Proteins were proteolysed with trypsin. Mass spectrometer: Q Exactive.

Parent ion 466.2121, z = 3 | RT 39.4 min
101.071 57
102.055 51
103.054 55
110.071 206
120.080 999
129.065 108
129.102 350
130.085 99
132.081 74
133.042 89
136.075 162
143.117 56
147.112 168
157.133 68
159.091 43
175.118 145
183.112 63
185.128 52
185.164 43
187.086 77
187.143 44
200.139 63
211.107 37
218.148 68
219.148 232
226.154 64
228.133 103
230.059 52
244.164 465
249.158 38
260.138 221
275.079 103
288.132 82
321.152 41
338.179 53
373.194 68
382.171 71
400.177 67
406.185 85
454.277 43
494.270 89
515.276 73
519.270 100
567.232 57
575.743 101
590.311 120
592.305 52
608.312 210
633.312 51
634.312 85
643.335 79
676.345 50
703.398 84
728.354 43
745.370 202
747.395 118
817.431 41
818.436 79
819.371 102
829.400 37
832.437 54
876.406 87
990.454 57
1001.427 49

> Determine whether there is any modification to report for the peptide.
Yes - carbamidomethylation on C3.

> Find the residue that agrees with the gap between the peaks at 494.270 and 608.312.
Delta = 114.042; match: asparagine (N) (residue mass 114.043).

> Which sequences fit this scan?
FVC(cam)NMHNGVYR, probability 99%

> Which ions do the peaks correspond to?
- immonium F, 120.080
- a2, 219.148
- y5, 608.312
- immonium H, 110.071
- y6, 745.370
- immonium Y, 136.075
- y1, 175.118
- y9^2, 575.743
- immonium C(cam), 133.042
- y4, 494.270
- y7, 876.406
- y8, 990.454
- y9-NH3^2, 567.232
- y2, 338.179
- y2-NH3, 321.152

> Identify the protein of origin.
NRCAM (MEDL_64353, A0A8S3VCR4), residues 284 to 294.

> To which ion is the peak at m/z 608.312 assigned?
The m/z 608.312 peak is y5, meaning the last 5 residues (NGVYR), charge 1+.